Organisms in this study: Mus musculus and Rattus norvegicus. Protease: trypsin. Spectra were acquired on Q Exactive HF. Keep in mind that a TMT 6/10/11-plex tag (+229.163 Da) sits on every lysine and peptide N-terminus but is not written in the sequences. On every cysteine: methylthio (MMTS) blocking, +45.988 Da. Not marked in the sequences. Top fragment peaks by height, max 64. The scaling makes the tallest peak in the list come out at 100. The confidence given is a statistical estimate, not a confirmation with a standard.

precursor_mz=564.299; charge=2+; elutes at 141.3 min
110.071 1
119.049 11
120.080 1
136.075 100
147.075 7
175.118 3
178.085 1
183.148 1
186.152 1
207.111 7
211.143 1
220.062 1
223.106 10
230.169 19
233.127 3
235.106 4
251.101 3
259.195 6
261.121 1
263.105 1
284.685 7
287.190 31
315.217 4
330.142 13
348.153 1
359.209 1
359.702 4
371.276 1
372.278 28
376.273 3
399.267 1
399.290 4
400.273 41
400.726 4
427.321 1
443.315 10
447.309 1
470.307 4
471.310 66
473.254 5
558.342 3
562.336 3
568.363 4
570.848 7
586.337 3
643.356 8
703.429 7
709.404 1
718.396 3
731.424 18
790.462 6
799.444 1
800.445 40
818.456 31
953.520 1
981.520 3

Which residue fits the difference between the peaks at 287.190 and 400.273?
They sit 113.083 apart, and that matches leucine or isoleucine (L/I) (residue mass 113.084).

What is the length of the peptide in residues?
It has 9 residues.

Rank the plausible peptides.
GIAPYSYAG (prob. 99%)

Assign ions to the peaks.
136.075 → Imm-Y
147.075 → y2
207.111 → internal-YA-CO
223.106 → internal-YS-CO
230.169 → intact tag
233.127 → internal-PY-CO
235.106 → internal-YA
251.101 → internal-YS
259.195 → a1
261.121 → internal-PY
287.190 → b1
330.142 → internal-PYS-H2O
348.153 → internal-PYS
372.278 → a2
400.273 → b2
443.315 → a3
471.310 → b3
568.363 → b4
703.429 → a5
731.424 → b5
790.462 → a6
800.445 → b6-H2O
818.456 → b6
953.520 → a7
981.520 → b7